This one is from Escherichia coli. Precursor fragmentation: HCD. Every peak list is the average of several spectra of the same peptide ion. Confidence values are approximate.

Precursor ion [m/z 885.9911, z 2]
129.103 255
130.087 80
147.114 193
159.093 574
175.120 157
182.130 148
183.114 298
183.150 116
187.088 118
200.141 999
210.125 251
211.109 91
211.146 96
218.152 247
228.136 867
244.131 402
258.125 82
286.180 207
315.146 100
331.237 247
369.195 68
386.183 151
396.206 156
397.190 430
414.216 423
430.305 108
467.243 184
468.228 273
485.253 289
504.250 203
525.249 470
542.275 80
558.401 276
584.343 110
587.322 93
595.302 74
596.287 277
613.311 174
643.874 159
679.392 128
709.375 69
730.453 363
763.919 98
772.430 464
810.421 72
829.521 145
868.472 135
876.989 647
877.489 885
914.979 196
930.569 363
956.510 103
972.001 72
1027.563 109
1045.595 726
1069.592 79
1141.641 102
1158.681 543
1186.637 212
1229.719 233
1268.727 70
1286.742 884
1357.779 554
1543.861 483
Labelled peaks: y1 147.11; y2 218.15; y3 331.24; y4 430.31; y5 558.40; y7 730.45; y8 829.52; y9 930.57; y10 1045.60; y11 1158.68; y12 1229.72; y13 1286.74; y13^2 643.87; y14 1357.78; y14^2 679.39; y15 1543.86; y15^2 772.43; b2 228.14; b3 414.22; b4 485.25; b5 542.28; b6 613.31; y1-H2O 129.10; y1-NH3 130.09; y13-H2O 1268.73; y15-NH3^2 763.92; b2-H2O 210.13; b2-NH3 211.11; b3-H2O 396.21; b3-NH3 397.19; b4-H2O 467.24; b4-NH3 468.23; b5-NH3 525.25; b6-H2O 595.30; b6-NH3 596.29; b7-NH3 709.38; a2 200.14; p-H2O^2 876.99; p-NH3^2 877.49; internal-DK 244.13; internal-WA 258.13; internal-WAG 315.15; internal-WAGA 386.18; immonium W 159.09
What it could be: {"QVWAGAIDTVGDKVLAK": "very strong, 99%"}
PTMs: none; Formula: C80H131N21O24; Bond coverage: 14 of 16; Taxon: Escherichia coli